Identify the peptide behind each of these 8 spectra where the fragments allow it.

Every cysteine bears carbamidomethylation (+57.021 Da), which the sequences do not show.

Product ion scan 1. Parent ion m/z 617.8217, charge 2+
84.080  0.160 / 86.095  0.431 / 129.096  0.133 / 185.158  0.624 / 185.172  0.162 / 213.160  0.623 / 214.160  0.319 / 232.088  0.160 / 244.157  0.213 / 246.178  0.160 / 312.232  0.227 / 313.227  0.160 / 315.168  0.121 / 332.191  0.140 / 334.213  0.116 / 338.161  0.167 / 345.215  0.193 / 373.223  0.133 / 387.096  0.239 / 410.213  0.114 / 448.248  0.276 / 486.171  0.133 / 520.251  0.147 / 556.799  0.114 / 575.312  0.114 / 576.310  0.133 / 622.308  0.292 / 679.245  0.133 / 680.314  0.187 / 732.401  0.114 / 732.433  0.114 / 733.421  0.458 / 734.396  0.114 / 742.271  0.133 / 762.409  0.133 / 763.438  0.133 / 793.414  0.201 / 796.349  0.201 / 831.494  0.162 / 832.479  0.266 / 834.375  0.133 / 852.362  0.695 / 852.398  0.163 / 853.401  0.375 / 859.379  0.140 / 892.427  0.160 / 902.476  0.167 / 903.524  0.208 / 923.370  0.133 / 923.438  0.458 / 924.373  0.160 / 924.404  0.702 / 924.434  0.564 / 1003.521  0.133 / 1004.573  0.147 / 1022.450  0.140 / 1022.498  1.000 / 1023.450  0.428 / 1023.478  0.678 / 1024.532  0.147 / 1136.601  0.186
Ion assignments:
imm(L/I): 86.095
b2+: 213.160
b3+: 312.232
y8-H2O+: 834.375
y8+: 852.398
y9+: 923.438
y10+: 1022.498
Top hit: VLVASATMDTAR
Conf.: long shot
Alternative assignments: VLVAGDTMDSVK - long shot
More than one peptide fits the precursor and some of the fragments.

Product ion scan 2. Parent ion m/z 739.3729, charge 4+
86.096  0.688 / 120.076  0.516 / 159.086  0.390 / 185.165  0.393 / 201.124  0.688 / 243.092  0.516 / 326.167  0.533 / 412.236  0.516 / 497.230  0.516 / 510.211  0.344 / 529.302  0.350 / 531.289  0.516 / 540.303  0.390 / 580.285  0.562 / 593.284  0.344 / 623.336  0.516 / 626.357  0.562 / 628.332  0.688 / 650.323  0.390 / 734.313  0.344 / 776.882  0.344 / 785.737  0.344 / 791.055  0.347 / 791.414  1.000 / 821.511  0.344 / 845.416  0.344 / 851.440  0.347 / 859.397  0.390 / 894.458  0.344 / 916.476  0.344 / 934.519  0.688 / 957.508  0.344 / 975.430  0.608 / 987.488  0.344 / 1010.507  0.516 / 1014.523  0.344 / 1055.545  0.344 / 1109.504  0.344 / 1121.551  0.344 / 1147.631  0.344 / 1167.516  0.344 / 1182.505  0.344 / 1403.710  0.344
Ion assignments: none
Top hit: none found

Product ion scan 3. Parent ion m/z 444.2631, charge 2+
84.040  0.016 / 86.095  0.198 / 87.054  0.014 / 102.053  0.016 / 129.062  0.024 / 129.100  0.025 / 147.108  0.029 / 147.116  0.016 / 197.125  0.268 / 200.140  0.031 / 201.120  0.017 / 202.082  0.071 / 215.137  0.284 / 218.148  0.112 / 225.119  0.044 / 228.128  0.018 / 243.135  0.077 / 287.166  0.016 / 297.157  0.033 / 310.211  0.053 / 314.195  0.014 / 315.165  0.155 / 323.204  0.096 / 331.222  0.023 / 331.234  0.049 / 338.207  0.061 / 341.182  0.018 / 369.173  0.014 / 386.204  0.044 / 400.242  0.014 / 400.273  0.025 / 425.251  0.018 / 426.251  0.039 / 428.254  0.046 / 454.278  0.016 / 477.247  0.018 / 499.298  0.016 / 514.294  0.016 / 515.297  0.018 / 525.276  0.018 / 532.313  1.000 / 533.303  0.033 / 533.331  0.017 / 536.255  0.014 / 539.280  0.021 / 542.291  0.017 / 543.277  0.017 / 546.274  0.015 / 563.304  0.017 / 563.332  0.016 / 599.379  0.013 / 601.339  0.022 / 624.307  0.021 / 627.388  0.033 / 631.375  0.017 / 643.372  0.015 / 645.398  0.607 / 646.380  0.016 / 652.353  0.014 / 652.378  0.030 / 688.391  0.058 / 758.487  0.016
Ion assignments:
imm(L/I): 86.095
a1+: 102.053
y1+: 147.116
y2-H2O+: 200.140
y2-NH3+: 201.120
int SN: 202.082
a2+: 215.137
y2+: 218.148
b2+: 243.135
y6-H2O++: 314.195
y6++: 323.204
y3+: 331.234
b3-H2O+: 338.207
int SNLA: 386.204
b4-H2O+: 425.251
y4-NH3+: 428.254
y5-H2O+: 514.294
y5+: 532.313
b5-H2O+: 539.280
y6-H2O+: 627.388
y6+: 645.398
b6-H2O+: 652.378
y7+: 758.487
Top hit: EIISNLAK
Conf.: likely

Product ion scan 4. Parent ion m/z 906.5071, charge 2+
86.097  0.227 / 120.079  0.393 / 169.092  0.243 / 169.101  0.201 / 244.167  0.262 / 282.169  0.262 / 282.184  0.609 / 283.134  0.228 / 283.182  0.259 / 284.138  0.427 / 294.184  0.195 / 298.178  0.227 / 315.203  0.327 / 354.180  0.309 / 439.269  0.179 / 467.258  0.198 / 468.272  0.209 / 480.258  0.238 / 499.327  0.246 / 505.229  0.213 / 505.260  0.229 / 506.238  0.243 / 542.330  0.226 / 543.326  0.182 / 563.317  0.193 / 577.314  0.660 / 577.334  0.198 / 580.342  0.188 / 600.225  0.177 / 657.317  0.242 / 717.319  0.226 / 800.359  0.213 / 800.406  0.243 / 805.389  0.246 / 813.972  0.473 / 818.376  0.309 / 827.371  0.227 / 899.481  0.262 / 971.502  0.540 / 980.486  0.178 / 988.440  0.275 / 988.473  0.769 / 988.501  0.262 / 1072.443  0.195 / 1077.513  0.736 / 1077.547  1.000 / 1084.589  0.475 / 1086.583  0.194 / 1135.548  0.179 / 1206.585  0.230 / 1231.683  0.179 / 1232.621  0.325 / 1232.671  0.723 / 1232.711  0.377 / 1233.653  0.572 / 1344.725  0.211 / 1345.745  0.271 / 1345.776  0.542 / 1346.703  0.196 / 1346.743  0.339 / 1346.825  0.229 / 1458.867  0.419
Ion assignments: none
Top hit: unidentified

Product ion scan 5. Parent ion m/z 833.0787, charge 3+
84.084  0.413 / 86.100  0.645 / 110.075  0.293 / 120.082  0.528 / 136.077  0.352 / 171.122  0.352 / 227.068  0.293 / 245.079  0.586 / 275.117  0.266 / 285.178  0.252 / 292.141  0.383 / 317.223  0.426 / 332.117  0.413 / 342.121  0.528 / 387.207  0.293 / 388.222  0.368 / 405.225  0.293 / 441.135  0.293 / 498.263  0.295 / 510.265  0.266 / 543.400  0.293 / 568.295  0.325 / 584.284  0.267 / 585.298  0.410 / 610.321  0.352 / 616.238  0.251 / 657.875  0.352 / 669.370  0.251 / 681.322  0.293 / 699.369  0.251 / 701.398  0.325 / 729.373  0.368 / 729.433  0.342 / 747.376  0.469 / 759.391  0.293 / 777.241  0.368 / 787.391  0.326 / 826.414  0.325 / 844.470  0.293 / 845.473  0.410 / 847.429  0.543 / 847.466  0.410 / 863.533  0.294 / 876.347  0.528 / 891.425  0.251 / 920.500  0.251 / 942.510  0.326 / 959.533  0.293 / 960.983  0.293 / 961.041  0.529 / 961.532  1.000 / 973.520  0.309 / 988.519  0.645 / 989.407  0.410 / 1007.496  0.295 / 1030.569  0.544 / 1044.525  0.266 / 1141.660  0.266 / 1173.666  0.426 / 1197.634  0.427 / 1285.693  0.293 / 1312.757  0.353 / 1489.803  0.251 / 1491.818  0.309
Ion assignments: none
Top hit: not identified

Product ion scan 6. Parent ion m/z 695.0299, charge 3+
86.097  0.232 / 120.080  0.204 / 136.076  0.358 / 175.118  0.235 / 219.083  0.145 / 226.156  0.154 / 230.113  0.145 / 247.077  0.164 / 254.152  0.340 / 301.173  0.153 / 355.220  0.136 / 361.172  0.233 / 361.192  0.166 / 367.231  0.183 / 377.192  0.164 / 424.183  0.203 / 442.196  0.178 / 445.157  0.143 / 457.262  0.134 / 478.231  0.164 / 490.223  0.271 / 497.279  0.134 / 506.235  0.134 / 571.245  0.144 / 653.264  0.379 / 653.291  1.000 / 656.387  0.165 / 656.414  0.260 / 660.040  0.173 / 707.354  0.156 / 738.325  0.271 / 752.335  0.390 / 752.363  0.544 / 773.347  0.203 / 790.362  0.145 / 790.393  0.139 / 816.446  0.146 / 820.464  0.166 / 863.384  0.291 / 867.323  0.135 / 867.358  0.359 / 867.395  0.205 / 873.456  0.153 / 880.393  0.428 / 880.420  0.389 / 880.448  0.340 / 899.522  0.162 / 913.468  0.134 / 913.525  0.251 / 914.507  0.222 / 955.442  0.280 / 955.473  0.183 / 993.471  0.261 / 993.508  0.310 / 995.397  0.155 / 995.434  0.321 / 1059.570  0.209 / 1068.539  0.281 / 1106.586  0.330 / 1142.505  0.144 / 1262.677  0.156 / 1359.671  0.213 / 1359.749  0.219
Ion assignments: none
Top hit: unassigned

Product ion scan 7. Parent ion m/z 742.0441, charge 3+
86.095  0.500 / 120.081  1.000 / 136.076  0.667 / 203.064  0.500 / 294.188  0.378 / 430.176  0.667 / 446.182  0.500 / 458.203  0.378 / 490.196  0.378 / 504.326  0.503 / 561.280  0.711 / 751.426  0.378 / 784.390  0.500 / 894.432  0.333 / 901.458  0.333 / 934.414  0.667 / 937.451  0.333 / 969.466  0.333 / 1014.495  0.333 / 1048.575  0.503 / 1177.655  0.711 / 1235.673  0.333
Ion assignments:
imm(L/I): 86.095
imm(F): 120.081
b4-H2O+: 430.176
y4+: 504.326
b8+: 934.414
y9+: 1048.575
Top hit: ENFGPFQNLESLMNVPLFK
Conf.: toss-up

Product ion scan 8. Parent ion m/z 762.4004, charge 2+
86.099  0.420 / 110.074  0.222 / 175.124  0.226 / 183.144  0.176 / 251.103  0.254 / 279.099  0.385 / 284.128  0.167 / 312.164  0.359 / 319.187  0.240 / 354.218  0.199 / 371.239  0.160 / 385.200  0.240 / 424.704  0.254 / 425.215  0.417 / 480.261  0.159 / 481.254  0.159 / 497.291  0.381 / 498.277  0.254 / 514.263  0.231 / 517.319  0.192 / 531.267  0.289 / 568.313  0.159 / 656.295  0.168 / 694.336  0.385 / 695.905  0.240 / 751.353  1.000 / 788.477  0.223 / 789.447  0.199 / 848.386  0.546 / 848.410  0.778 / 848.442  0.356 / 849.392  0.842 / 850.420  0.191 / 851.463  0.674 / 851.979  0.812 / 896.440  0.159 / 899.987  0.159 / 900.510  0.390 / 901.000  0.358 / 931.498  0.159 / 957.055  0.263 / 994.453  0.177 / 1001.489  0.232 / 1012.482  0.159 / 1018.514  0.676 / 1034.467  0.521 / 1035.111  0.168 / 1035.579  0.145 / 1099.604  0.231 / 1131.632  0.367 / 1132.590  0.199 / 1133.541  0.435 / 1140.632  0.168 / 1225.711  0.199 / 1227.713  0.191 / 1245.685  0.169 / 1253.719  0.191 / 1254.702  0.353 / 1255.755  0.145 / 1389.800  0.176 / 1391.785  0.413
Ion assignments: none
Top hit: unidentified

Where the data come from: Source organism: Homo sapiens. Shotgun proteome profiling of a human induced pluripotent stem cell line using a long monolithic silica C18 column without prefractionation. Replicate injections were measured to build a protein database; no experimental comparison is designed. Tryptic peptides from 4 µg cell lysate, injected onto 2 m monolithic silica C18 capillary column (100 µm i.d.), 8 h gradient at 500 nL/min, TripleTOF 5600. Cleavage enzyme: trypsin. The instrument was TripleTOF 5600.